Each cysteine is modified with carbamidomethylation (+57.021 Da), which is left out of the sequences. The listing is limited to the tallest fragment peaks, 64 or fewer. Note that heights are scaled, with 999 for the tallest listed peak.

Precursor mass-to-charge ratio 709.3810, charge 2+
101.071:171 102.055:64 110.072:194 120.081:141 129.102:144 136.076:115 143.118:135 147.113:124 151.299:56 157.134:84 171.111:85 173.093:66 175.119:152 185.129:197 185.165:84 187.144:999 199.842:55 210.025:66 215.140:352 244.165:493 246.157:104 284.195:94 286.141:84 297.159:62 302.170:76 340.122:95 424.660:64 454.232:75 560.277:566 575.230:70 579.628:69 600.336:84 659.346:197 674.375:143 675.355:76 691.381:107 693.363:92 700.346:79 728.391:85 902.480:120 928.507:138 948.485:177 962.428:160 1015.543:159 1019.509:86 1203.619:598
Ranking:
#1 TLSTSSIQNEIPK [0.99]
Calculated monoisotopic mass: 1416.7460 Da
Error: +1.0 ppm
Matched intensity: 48%
Backbone bonds with an ion: 8 of 12
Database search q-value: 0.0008
Residues whose order the peaks leave open: T1-L2, S6-I7, N9-I11
Assigned peaks: 101.071 -> imm Q, 102.055 -> imm E, 129.102 -> y1-H2O, 147.113 -> y1, 187.144 -> a2, 215.140 -> b2, 244.165 -> y2, 302.170 -> b3, 454.232 -> int NEIP, 600.336 -> y5, 728.391 -> y6, 928.507 -> y8, 1015.543 -> y9, 1203.619 -> y11

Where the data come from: The protease here was trypsin. Measurements were performed with Q Exactive Plus as the instrument.